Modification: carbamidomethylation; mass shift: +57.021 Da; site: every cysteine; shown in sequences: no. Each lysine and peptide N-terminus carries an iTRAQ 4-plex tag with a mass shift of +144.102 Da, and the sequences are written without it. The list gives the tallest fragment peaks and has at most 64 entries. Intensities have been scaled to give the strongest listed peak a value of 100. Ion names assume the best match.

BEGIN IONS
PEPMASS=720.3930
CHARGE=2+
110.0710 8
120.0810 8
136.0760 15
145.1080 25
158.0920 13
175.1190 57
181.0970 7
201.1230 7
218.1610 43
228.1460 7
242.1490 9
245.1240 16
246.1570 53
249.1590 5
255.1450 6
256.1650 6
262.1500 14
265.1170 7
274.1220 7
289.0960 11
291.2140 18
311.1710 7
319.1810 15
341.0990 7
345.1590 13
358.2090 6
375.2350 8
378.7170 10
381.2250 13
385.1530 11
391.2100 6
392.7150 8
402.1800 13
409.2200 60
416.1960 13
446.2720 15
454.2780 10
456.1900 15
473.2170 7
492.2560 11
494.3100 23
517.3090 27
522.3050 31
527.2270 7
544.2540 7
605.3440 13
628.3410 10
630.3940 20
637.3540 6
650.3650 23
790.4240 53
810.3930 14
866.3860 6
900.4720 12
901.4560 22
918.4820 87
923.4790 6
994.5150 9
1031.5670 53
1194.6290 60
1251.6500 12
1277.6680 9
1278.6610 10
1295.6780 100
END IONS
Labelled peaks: 175.12 (y1+), 262.15 (y2+), 375.24 (y3+), 446.27 (y4+), 517.31 (y5+), 630.39 (y6+), 790.42 (y7+), 918.48 (y8+), 1031.57 (y9+), 1194.63 (y10+), 246.16 (b1+), 409.22 (b2+), 522.31 (b3+), 650.37 (b4+), 810.39 (b5+), 923.48 (b6+), 994.52 (b7+), 158.09 (y1-NH3+), 245.12 (y2-NH3+), 358.21 (y3-NH3+), 900.47 (y8-H2O+), 901.46 (y8-NH3+), 391.21 (b2-H2O+), 218.16 (a1+), 381.23 (a2+), 494.31 (a3+), 201.12 (internal IS), 242.15 (internal IQ), 256.17 (internal IAA), 274.12 (internal CI), 289.10 (internal QC), 345.16 (internal CIA), 402.18 (internal IQC), 416.20 (internal CIAA), 473.22 (internal QCIA), 136.08 (immonium Y), 145.11 (tag ion)
Interpretation: TYIQCIAAISR (99%)
Molecular formula: C60[13C]3H106N17[15N]O18S | Theoretical neutral mass: 1438.7724 Da | Matched intensity: 72% | Bond coverage: 10 of 10 | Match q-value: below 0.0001 | Protein: Cullin-associated NEDD8-dissociated protein 1 (Cand1, Q6ZQ38) | Protein positions: 233-243 | Taxon: Mus musculus | Precursor neutral mass: 1438.771 Da | Residues the ladder does not order: none

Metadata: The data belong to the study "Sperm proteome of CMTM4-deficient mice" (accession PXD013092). The sample analysed here came from Mus musculus. Cmtm4 knockout mice made by CRISPR-Cas9 show male infertility. Sperm proteins from pooled knockout and wild-type mice were compared by iTRAQ-labelled quantitative proteomics. The sample: material: sperm; itraq mix: Cmtm4 knockout and wild type. Enzyme used for proteolysis: trypsin. These spectra were measured on Q Exactive.